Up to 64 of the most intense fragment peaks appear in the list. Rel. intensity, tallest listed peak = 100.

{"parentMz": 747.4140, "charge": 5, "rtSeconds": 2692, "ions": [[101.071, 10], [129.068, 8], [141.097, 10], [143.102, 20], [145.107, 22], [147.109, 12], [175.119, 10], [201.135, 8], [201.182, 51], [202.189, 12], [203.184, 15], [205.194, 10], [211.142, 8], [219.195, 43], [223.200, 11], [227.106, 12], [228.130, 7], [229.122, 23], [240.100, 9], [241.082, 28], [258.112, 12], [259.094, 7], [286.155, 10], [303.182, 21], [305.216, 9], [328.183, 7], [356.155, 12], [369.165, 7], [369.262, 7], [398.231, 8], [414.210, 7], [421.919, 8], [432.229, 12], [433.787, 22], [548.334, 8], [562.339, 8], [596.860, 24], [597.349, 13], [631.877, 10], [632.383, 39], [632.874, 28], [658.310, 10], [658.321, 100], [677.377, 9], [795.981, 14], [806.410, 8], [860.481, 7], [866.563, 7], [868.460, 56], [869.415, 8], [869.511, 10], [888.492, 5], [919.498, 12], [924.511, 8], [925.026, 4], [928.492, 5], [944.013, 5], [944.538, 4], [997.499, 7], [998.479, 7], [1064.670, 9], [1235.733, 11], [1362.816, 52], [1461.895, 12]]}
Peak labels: [(175.119, "y1 +R"), (303.182, "y2 +Q"), (658.310, "y5 +PEE"), (868.460, "y7 +PL"), (997.499, "y8 +E"), (369.262, "b1(2+) +(itraq8)-K(itraq8)"), (866.563, "b2 +E"), (433.787, "b2(2+)"), (1064.670, "b4 +PT"), (596.860, "b5(2+) +Q"), (632.383, "b6(2+) +A"), (1362.816, "b7 +V"), (1461.895, "b8 +V"), (795.981, "b9(2+) +E"), (860.481, "b10(2+) +E"), (924.511, "b11(2+) +Q"), (286.155, "y2-NH3"), (414.210, "y3-H2O"), (677.377, "internal DK(itraq8)E"), (101.071, "Imm-Q"), (305.216, "intact tag")]
ID: (itraq8)-K(itraq8)EPTQAVVEEQVLDK(itraq8)EEPLPEEQR (confidence 0.99)
Modified residues: an iTRAQ 8-plex tag on the N-terminus, an iTRAQ 8-plex tag on K1 and an iTRAQ 8-plex tag on K15
Formula: C142[13C]21H270N41[15N]3O54
Theoretical neutral mass: 3732.0350 Da
Intensity explained: 36%
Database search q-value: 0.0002
Protein's organism: Homo sapiens
Neutral mass: 3732.034 Da
Order not shown by the fragments: P3-T4, V12-E16, P18-L19, P20-E22

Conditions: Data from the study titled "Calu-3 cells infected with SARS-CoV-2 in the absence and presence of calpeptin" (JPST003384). Sample source (organism): Homo sapiens. Recorded for this sample: strain: Calu-3; material: cells. The peptides result from digestion with trypsin. Acquisition instrument: TripleTOF 5600.